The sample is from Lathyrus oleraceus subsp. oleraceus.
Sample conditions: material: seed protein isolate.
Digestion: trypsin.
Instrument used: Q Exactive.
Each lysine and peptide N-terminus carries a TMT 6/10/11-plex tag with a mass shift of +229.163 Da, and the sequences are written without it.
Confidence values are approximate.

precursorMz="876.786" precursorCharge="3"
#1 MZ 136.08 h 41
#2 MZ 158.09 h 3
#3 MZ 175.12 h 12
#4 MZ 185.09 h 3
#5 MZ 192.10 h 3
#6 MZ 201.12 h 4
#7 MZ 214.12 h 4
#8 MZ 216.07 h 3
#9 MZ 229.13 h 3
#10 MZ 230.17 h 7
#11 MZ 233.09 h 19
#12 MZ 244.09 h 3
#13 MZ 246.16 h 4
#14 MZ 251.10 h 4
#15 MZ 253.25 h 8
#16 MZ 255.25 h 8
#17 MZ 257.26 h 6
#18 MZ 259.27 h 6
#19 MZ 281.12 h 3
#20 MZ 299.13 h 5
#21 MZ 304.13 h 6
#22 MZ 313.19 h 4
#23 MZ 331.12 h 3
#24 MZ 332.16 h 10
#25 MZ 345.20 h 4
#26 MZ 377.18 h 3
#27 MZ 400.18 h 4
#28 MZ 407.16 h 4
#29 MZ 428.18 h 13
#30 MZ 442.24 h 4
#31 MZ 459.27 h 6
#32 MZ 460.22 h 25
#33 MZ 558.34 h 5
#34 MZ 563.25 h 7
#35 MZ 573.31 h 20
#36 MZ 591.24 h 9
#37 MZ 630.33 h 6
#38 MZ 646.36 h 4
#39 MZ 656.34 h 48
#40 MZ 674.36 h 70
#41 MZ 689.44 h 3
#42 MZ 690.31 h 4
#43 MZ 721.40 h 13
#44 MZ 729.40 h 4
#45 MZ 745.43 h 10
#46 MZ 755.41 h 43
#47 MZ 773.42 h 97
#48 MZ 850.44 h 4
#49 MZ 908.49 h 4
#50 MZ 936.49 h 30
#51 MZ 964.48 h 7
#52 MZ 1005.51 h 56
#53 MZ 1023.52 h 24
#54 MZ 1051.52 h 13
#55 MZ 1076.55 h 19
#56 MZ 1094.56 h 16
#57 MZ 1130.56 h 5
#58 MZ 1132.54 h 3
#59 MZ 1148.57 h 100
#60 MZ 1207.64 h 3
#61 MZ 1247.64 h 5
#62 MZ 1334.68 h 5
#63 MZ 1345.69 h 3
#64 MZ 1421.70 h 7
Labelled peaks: 175.12 y1 | 246.16 y2 | 459.27 y4 | 558.34 y5 | 721.40 y6 | 850.44 y7 | 964.48 y8 | 1051.52 y9 | 1148.57 y10 | 1247.64 y11 | 1334.68 y12 | 1421.70 y13 | 345.20 b1 | 460.22 b2 | 573.31 b3 | 674.36 b4 | 773.42 b5 | 936.49 b6 | 1023.52 b7 | 1094.56 b8 | 1207.64 b9 | 158.09 y1-NH3 | 229.13 y2-NH3 | 442.24 y4-NH3 | 1130.56 y10-H2O | 656.34 b4-H2O | 755.41 b5-H2O | 1005.51 b7-H2O | 1076.55 b8-H2O | 646.36 a4 | 745.43 a5 | 908.49 a6 | 185.09 int. PS | 201.12 int. TV | 214.12 int. VN | 233.09 int. YS-H2O | 244.09 int. NE | 251.10 int. YS | 281.12 int. PSN-H2O | 299.13 int. PSN | 313.19 int. VNV | 331.12 int. SNE | 377.18 int. YVN | 407.16 int. NEY | 428.18 int. PSNE | 591.24 int. PSNEY | 690.31 int. PSNEYV | 136.08 imm(Y) | 230.17 cleaved tag
Sequence: DDITVYSALSSVPSNEYVNVAR (99%)
Elemental formula: C112[13C]4H183N28[15N]O40 | Calculated mass: 2627.3282 Da | Matched intensity: 91% | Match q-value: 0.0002